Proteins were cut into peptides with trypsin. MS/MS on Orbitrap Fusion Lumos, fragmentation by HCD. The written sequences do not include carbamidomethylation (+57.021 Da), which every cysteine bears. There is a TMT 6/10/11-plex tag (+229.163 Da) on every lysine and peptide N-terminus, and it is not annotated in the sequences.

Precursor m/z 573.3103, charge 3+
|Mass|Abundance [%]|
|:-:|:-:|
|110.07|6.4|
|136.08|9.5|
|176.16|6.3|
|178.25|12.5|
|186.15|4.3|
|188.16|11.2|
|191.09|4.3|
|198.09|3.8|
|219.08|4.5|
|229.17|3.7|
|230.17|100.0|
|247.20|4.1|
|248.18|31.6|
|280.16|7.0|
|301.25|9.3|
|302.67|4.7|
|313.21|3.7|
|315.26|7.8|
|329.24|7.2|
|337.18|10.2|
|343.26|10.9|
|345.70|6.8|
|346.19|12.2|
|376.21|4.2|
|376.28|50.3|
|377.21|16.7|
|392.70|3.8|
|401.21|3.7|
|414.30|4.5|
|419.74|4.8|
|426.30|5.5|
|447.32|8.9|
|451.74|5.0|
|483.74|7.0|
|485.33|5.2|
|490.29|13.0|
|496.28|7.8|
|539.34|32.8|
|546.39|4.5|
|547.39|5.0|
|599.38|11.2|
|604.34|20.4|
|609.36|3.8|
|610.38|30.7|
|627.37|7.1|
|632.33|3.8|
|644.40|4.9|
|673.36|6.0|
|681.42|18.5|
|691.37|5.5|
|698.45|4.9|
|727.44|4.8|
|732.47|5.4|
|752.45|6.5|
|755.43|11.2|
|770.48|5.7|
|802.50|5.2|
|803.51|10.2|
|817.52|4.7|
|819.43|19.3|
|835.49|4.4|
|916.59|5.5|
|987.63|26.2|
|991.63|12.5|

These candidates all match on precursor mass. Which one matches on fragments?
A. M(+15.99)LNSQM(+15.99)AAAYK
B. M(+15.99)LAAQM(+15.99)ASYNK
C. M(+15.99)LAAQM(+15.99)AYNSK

Best fit: A

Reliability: 0.99
Annotation: 136.08 is imm. Y, 230.17 is whole tag, 376.28 is y1, 377.21 is b1, 426.30 is b2-CH4SO, 490.29 is b2, 539.34 is y2, 604.34 is b3, 610.38 is y3, 627.37 is b4-CH4SO, 673.36 is b4-H2O, 681.42 is y4, 691.37 is b4, 752.45 is y5, 755.43 is b5-CH4SO, 819.43 is b5, 835.49 is y6-CH4SO